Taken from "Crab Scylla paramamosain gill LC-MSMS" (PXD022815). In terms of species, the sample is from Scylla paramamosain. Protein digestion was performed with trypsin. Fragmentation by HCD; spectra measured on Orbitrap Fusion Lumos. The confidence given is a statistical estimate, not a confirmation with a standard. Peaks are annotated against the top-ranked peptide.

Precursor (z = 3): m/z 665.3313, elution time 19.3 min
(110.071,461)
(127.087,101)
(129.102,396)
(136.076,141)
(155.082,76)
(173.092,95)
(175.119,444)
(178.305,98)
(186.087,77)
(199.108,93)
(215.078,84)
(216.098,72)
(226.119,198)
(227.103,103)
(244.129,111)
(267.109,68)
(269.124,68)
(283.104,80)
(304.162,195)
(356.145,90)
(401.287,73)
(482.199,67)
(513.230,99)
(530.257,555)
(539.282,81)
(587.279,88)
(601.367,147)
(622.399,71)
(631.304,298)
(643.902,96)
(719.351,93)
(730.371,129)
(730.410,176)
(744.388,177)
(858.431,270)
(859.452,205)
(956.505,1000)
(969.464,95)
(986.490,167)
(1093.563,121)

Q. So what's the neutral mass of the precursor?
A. By the relation M = (m/z − 1.00728) × 3, M is 1992.972 Da.

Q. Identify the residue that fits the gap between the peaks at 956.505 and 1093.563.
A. The gap comes to 137.058. The residue that fits is histidine (H), residue mass 137.059.

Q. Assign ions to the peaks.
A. 175.119 [y1] | 401.287 [y3] | 601.367 [y5] | 730.410 [y6] | 859.452 [y7] | 956.505 [y8] | 1093.563 [y9] | 719.351 [y12++] | 539.282 [b5-H2O] | 173.092 [a2] | 199.108 [int(PE-CO)] | 216.098 [int(SQ)] | 227.103 [int(PE)] | 244.129 [int(DK)] | 267.109 [int(EH)] | 356.145 [int(PEE)] | 482.199 [int(SQEH)] | 110.071 [immonium H]

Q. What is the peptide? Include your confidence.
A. EADKISQEHPEEAELIR
P(correct): 99%